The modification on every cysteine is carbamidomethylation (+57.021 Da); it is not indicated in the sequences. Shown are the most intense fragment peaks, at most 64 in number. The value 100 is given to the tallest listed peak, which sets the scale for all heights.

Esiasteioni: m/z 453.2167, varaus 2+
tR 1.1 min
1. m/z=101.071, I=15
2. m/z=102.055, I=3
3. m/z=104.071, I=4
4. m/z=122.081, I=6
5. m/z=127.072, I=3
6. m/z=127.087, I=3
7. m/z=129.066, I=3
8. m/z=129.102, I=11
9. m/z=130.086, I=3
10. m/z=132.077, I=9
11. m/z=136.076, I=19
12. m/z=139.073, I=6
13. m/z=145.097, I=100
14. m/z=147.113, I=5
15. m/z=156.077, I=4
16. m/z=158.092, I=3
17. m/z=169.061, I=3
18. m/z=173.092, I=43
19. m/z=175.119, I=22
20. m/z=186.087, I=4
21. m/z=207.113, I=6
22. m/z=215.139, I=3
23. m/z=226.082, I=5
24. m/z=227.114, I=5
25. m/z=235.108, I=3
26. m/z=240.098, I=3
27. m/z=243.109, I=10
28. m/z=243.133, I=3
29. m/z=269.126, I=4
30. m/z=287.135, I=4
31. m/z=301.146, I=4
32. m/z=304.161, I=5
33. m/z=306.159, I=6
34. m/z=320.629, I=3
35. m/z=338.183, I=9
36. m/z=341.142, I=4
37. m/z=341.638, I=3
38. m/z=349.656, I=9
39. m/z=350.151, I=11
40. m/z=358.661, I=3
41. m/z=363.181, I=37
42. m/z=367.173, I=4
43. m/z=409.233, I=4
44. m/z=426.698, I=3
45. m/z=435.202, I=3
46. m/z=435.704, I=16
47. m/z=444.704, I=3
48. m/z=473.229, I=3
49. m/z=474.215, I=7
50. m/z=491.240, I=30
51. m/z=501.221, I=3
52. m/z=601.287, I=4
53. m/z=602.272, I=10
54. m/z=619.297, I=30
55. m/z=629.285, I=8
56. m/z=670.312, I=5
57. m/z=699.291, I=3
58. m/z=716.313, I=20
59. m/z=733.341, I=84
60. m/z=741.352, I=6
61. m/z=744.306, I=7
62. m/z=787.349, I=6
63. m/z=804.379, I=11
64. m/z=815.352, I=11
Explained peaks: y1 = 175.119 | y2 = 306.159 | y3 = 363.181 | y4 = 491.240 | y5 = 619.297 | y6 = 733.341 | y6^2 = 367.173 | y7 = 804.379 | b2 = 173.092 | b3 = 287.135 | y1-NH3 = 158.092 | y4-H2O = 473.229 | y4-NH3 = 474.215 | y5-NH3 = 602.272 | y6-NH3 = 716.313 | y6-NH3^2 = 358.661 | y7-NH3 = 787.349 | b3-H2O = 269.126 | a2 = 145.097 | precursor-NH3^2 = 444.704 | AN internal = 186.087 | NQ internal = 243.109 | immonium Q = 101.071
Likeliest peptide: TANQQGMR, probability 99%
Formula: C34H60N14O13S; Precursor error: +0.4 ppm; Share of listed intensity explained: 67%

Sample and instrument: The sample material stems from Marchantia polymorpha. Experimental condition: run type: fraction series; material: thallus with rhizoids; pooled conditions: Tak-1, Tak-2, Mpfer-1, Mpmri-1; extract: strong cation exchange fractionation; fraction: SCX fraction 6. Proteins were cut into peptides with trypsin. Spectra were acquired by HCD fragmentation; the instrument was Q Exactive Plus.